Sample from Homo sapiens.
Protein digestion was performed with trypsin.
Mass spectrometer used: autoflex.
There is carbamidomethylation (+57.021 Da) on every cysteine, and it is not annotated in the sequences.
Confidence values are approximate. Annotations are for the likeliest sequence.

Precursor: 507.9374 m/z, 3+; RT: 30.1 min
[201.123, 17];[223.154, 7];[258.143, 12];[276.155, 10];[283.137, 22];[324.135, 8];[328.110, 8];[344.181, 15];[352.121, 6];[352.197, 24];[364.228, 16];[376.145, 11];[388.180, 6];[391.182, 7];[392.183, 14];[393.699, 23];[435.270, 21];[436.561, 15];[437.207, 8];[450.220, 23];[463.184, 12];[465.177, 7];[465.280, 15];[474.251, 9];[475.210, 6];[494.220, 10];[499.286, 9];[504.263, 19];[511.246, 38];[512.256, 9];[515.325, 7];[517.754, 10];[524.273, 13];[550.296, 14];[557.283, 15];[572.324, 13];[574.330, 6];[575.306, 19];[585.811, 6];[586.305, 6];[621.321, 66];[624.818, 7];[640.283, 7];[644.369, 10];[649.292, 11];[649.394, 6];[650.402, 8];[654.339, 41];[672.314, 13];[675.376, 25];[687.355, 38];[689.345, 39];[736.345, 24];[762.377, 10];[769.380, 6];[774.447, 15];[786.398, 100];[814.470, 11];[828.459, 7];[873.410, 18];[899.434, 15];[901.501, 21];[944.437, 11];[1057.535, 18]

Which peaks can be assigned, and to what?
mz,ion
524.27,y4
621.32,y5 +P
736.35,y6 +D
873.41,y7 +H
437.21,y7 2+
944.44,y8 +A
1057.54,y9 +L
585.81,y10 2+ +L
654.34,y11 2+ +H
436.56,y11 3+
352.20,b3 +TIH
465.28,b4 +L
649.39,b6 +LA
901.50,b8 +HD
557.28,b10 2+ +PD
328.11,DPD internal
435.27,HLLA internal

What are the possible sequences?
TIHLLAHDPDYVK, probability 99%